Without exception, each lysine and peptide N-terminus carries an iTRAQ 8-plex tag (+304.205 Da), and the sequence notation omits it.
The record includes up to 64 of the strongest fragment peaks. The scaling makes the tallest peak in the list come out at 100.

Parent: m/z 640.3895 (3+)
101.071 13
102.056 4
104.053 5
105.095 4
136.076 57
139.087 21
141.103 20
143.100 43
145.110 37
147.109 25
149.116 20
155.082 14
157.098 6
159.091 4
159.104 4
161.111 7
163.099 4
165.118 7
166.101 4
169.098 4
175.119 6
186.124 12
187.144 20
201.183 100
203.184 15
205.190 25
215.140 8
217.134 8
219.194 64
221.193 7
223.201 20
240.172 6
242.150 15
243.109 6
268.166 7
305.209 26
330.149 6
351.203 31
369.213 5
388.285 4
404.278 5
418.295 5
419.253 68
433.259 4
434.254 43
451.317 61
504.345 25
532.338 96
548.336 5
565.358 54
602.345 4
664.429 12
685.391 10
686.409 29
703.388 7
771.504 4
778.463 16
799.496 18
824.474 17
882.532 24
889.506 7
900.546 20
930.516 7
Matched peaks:
  451.317 y1
  565.358 y2
  664.429 y3
  778.463 y4
  419.253 b1
  532.338 b2
  686.409 b4
  799.496 b5
  900.546 b6
  548.336 y2-NH3
  889.506 y5-NH3
  882.532 b6-H2O
  504.345 a2
  771.504 a5
  268.166 int(IPG)
  369.213 int(PGIT)
  101.071 imm(Q)
  305.209 cleaved tag
Possible identities: {"NIPGITLQNVNK": "99%"}
Modifications: only the fixed ones; Elemental formula: C71[13C]14H147N23[15N]2O24; Calculated mass: 1918.1461 Da; Cleavages seen: 9 of 11; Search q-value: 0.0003; Source protein: Ribosomal protein L4 (A0A3Q1FI72); Location: 223-234; Neutral mass: 1918.147 Da

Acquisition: Derived from Acanthochromis polyacanthus. Recorded for this sample: material: whole brain; time: juvenile, 5 weeks old; extract: protein, tryptic peptides, SCX fractionated; mixed channels: control and elevated CO2 (short-term, long-term, inter-generational) for sensitive and tolerant parental phenotypes. Digestion was done with trypsin. Measurements were performed with Q Exactive HF as the instrument.